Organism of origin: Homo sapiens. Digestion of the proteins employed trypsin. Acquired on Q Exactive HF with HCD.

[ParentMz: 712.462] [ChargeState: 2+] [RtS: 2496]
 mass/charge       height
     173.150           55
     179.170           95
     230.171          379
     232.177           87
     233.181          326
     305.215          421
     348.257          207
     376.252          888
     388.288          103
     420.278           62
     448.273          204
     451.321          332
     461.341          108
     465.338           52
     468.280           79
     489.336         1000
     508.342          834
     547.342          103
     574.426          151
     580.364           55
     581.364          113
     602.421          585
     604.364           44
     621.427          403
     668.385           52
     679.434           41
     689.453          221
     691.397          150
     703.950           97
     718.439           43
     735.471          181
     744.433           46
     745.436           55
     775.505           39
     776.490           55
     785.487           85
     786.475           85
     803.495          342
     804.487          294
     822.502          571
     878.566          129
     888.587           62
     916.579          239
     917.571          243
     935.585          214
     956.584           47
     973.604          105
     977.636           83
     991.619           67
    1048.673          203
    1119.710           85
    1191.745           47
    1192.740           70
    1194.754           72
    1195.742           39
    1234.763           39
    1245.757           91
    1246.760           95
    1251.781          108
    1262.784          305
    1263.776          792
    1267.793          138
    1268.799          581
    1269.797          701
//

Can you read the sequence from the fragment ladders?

For precursor m/z 712.462 and charge 2+: neutral mass 1422.909 Da.

y ladder, read from the C-terminal end, beginning with water plus a proton (19.018):
y1 451.321: +432.303 = K(+304.21)
y2 508.342: +57.021 = G
y3 621.427: +113.085 = L/I
y4 735.471: +114.044 = N
y5 822.502: +87.031 = S
y6 935.585: +113.083 = L/I
y7 1048.673: +113.088 = L/I
The gap from the last y ion to the whole peptide (MH+) is 375.24, which corresponds to A with the terminal +304.21

The b ladder begins at 1.007 (a proton) and is read from the N-terminus:
b1 376.252: +375.245 = A with the terminal +304.21
b2 489.336: +113.084 = L/I
b3 602.421: +113.085 = L/I
b4 689.453: +87.032 = S
b5 803.495: +114.042 = N
b6 916.579: +113.084 = L/I
b7 973.604: +57.025 = G
Interval from the last b ion to the full peptide (MH+ less H2O): 432.30 = K(+304.21)

matched_peptide = [TMTpro]-ALISNLGK[TMTpro]; calculated_mass = 1422.906 Da. The steps do not tell L from I, so the letters chosen there are not shown by the ladders.

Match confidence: 99%
Explained peaks: {"intact tag": 305.215, "a1": 348.257, "b1": 376.252, "y1": 451.321, "a2": 461.341, "b2": 489.336, "y2": 508.342, "a3": 574.426, "b3": 602.421, "y3": 621.427, "b4": 689.453, "precursor-NH3++": 703.950, "y4-NH3": 718.439, "y4": 735.471, "a5": 775.505, "b5-H2O": 785.487, "b5-NH3": 786.475, "b5": 803.495, "y5-H2O": 804.487, "y5": 822.502, "a6": 888.587, "b6": 916.579, "y6-H2O": 917.571, "y6": 935.585, "b7-NH3": 956.584, "b7": 973.604, "y7": 1048.673}